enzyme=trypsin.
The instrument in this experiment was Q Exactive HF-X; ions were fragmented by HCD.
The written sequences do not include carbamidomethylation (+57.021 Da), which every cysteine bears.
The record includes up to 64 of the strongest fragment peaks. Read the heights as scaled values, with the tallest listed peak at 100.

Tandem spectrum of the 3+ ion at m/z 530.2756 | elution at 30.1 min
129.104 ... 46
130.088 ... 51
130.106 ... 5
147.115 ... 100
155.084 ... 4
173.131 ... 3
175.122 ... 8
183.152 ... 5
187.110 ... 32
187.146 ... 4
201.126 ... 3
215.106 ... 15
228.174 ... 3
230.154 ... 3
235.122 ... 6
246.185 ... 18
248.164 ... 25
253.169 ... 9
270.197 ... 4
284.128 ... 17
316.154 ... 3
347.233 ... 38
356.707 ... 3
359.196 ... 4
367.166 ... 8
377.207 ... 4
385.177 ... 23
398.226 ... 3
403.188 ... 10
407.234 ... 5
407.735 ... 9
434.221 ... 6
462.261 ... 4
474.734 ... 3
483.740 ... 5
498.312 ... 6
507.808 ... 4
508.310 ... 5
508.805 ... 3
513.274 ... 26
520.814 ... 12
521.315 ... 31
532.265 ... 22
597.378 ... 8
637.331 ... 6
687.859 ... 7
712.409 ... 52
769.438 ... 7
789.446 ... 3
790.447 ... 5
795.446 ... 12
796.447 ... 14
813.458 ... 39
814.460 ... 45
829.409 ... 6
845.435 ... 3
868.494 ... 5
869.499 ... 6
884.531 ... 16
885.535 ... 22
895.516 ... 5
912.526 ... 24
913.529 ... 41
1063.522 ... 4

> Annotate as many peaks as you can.
* 129.104 = y1-H2O
* 130.088 = y1-NH3
* 130.106 = y1-H2O iso1
* 147.115 = y1
* 187.110 = a2
* 215.106 = b2
* 316.154 = b3
* 483.740 = y8 2+
* 532.265 = y9 2+
* 637.331 = y11 2+
* 687.859 = y12 2+
* 829.409 = y7
* 1063.522 = y9

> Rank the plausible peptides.
DVTPIPHN(deam)GCRPPK
Confidence in the match: 90%

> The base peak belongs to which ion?
m/z 147.115 is identified as y1, representing the last residue (K), charge 1+.

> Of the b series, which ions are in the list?
b2 and b3.